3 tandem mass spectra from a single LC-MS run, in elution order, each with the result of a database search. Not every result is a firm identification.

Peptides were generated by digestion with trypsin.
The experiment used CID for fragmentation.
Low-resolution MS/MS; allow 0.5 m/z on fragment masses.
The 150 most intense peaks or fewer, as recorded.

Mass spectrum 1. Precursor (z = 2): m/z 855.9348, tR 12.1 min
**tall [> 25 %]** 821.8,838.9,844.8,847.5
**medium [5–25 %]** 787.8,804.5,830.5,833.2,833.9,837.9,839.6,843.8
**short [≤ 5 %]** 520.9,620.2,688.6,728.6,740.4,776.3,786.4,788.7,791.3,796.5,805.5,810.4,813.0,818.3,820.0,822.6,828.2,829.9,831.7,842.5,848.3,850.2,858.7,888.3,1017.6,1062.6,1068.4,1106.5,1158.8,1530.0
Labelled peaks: no ion series assigned
Ranking: unassigned

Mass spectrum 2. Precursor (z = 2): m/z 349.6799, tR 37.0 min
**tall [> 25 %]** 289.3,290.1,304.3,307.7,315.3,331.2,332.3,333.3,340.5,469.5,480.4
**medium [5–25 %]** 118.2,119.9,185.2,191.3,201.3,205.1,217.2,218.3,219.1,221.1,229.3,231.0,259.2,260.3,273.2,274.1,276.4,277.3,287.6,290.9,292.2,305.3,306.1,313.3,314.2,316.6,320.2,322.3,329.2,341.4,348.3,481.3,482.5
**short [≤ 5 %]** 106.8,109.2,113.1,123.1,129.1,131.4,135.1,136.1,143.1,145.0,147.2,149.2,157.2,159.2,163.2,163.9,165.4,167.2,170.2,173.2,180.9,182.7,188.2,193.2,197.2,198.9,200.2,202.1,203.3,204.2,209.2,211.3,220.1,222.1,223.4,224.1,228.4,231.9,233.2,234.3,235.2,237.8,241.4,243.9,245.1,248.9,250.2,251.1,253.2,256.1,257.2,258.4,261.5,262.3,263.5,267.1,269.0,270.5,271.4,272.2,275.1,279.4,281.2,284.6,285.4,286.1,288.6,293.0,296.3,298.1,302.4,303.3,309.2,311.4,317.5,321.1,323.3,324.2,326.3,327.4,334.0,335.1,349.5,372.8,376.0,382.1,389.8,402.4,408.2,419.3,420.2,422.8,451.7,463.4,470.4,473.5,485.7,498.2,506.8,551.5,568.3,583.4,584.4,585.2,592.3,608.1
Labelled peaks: no ion series assigned
Ranking: no peptide assigned

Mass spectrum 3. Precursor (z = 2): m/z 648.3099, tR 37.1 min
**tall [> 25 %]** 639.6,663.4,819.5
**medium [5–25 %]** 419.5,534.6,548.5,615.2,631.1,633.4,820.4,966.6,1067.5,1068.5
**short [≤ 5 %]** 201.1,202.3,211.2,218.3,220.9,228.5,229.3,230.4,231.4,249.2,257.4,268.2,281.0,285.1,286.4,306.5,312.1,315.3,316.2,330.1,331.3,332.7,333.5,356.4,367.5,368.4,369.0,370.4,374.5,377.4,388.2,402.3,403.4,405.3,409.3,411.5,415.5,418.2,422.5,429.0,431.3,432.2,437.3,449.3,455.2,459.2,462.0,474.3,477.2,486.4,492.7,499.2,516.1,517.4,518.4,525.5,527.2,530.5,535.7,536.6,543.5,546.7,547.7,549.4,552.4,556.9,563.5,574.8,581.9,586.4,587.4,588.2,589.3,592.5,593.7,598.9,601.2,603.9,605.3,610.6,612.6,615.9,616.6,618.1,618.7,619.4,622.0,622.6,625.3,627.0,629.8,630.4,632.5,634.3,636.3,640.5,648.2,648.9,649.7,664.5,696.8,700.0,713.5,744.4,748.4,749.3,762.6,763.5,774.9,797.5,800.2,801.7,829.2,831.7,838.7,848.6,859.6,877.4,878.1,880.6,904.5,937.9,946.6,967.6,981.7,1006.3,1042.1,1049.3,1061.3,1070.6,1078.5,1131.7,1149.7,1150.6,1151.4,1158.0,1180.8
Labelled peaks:
y(7): 819.5
y(8) +F: 966.6
y(9) +T: 1067.5
y(9)(2+): 534.6
b(2) +MP: 229.3
b(3) +T: 330.1
b(4) +F: 477.2
b(3)-H2O: 312.1
b(4)-H2O: 459.2
a(4): 449.3
prec-H2O(2+): 639.6
y(7) iso1: 820.4
y(8) iso1: 967.6
y(9) iso1: 1068.5
Ranking:
  MPTFSDWVNAK | 70%
  none of these | 30%